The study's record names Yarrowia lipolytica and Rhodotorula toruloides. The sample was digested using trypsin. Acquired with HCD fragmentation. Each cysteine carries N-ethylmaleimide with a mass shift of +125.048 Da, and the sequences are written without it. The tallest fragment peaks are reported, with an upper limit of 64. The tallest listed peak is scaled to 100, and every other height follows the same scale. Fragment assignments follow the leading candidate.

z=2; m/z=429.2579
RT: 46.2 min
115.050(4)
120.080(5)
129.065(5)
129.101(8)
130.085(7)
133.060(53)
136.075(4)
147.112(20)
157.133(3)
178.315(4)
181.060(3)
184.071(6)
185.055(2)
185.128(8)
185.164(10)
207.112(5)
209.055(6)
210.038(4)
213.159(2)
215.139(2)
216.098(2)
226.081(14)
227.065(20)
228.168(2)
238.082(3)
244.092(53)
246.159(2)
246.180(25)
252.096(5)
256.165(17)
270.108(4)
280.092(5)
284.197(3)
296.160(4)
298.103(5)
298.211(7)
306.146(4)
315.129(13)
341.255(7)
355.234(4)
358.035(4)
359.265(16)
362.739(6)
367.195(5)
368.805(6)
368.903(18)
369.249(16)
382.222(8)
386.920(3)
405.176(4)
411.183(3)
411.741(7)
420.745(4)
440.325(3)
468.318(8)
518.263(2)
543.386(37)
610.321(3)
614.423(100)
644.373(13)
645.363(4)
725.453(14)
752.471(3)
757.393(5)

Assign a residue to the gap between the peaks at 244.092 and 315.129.
Peak-to-peak difference 71.037; matches alanine (A), residue mass 71.037.

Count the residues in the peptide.
Length: 8 residues.

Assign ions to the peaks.
y1 147.112
y2 246.180
y3 359.265
y5 543.386
y6 614.423
b2 244.092
b3 315.129
y1-H2O 129.101
y1-NH3 130.085
y3-H2O 341.255
y7-NH3 725.453
b2-H2O 226.081
b2-NH3 227.065
b3-NH3 298.103
b4-NH3 411.183
a2 216.098
precursor-NH3++ 420.745
int. AL-CO 157.133
int. AL 185.128
int. LV-CO 185.164
int. LV 213.159
int. ALA 256.165
int. ALV 284.197
int. LAL 298.211
int. ALAL 369.249

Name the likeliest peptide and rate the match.
DQALALVK (0.98)